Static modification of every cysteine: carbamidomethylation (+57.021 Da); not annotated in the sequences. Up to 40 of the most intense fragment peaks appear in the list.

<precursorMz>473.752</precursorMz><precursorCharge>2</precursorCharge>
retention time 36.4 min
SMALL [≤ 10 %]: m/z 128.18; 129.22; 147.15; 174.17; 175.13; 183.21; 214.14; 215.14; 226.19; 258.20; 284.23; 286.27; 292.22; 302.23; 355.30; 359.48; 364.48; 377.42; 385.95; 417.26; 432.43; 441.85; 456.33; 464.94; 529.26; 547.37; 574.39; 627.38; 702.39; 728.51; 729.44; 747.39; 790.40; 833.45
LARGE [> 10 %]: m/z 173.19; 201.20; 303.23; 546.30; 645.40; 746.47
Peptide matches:
1. SITVNEQR (99%)
PTMs: none
Theoretical neutral mass: 945.4880 Da
Protein: Uncharacterized protein (SPN3US_0039, G5DED2)
Residues: 542-549
Fragment ions: a2 (173.19), y1 (175.13), b2-H2O (183.21), b2 (201.20), b3-H2O (284.23), y2-NH3 (286.27), b3 (302.23), y2 (303.23), y3 (432.43), precursor-H2O++ (464.94), y4-NH3 (529.26), y4 (546.30), y4 iso1 (547.37), y5 (645.40), y6-H2O (728.51), y6-NH3 (729.44), y6 (746.47), y6 iso1 (747.39)

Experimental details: Species of origin: Salmonella phage SPN3US. Sample conditions: material: cells; medium: M9CA medium with glucose. enzyme=trypsin. Spectra were acquired on Orbitrap Fusion Lumos. The fragment scans are low resolution (about ±0.5 m/z).